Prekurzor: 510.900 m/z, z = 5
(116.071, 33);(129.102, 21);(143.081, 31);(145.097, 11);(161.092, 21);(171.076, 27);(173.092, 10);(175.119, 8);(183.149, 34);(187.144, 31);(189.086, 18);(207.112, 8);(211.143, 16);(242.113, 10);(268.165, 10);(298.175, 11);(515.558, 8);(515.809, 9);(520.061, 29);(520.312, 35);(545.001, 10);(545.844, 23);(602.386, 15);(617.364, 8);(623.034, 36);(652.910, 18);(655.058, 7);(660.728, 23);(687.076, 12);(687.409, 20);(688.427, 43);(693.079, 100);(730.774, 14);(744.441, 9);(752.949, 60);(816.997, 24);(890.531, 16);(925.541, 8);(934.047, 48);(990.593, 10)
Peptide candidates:
#1 STATLPLSFKEATLAKRFALKTR: 0.99
Mods: none
Formula: C116H196N32O32
Calculated monoisotopic mass: 2549.4693 Da
Share of listed intensity explained: 70%
Organism: Homo sapiens
Residues the ladder does not order: S1-T2, A3-T4, A15-T22
Identified fragments: 145.097 (TA-28 internal); 161.092 (a2); 171.076 (b2-18); 173.092 (TA internal); 175.119 (y1); 183.149 (LP-28 internal); 189.086 (b2); 211.143 (LP internal); 242.113 (b3-18); 298.175 (PLS internal); 545.001 (y14(3+)); 545.844 (y9(2+)); 602.386 (y10(2+)); 623.034 (y16(3+)); 652.910 (y11(2+)); 660.728 (y17(3+)); 688.427 (y12(2+)); 693.079 (y18(3+)); 730.774 (y19(3+)); 744.441 (y13-17(2+)); 752.949 (y13(2+)); 816.997 (y14(2+)); 890.531 (y15(2+)); 925.541 (y16-17(2+)); 934.047 (y16(2+)); 990.593 (y17(2+))

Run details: organism=Homo sapiens. Cleavage enzyme: trypsin. Acquired with HCD fragmentation.